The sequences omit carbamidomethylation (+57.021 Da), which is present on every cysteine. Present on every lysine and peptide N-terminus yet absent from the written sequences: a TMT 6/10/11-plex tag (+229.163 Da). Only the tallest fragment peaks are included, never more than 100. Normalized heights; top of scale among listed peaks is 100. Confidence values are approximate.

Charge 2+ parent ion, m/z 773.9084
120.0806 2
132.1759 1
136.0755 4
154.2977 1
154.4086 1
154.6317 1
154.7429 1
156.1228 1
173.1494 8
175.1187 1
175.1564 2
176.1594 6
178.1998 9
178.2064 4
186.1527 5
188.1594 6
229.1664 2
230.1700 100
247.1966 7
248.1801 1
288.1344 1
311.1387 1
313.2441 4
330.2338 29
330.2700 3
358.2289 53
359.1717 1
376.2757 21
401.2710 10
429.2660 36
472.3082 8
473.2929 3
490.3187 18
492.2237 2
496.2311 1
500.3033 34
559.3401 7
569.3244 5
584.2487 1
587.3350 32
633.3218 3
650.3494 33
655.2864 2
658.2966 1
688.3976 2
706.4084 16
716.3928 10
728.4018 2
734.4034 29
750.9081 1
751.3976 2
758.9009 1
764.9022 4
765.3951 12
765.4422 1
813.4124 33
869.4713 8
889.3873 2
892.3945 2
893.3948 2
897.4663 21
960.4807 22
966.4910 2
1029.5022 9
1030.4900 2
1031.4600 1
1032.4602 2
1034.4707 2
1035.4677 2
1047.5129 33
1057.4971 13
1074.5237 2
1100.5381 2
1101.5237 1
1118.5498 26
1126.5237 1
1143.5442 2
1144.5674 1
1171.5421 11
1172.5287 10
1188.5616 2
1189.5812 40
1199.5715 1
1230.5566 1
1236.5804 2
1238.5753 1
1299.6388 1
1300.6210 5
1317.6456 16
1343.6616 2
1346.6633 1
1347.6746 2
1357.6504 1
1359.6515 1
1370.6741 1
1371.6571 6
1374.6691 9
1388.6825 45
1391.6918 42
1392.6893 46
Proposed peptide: QAASFYCNK
How sure: 0.99
Modifications: only the fixed ones
Formula: C63[13C]8H109N15[15N]2O19S
Monoisotopic mass: 1545.8015 Da
Precursor mass error: +0.5 ppm
Share of listed intensity explained: 70%
Backbone bonds with an ion: 8 of 8
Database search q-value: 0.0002
Organism: Mus musculus
Ion assignments: intact tag 230.1700, b1 358.2289, y8 1189.5812, b2 429.2660, b3 500.3033, y3 650.3494, y6 1047.5129, y4 813.4124, b4 587.3350, b5 734.4034, a1 330.2338, y7 1118.5498, y5 960.4807, y1 376.2757, b6 897.4663, y2 490.3187, a5 706.4084, b7 1057.4971, precursor-NH3++ 765.3951, b8 1171.5421, a2 401.2710, b5-H2O 716.3928, y6-H2O 1029.5022, a6 869.4713, a3 472.3082, a4 559.3401, b4-H2O 569.3244, precursor-H2O++ 764.9022, imm Y 136.0755, y2-NH3 473.2929, y3-NH3 633.3218, imm F 120.0806, a8 1143.5442, y7-H2O 1100.5381, y6-NH3 1030.4900, y7-NH3 1101.5237, internal FY 311.1387

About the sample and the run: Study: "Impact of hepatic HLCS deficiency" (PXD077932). Species: Mus musculus. Sample details: run type: fraction series; material: liver; genotype: Hlcs floxed; time: 24 h fasted; tmt mix: eGFP-injected control and iCre-injected Hlcs liver knockout; fraction: 7. Proteolysis was carried out with trypsin. The instrument in this experiment was Orbitrap Fusion Lumos; ions were fragmented by HCD.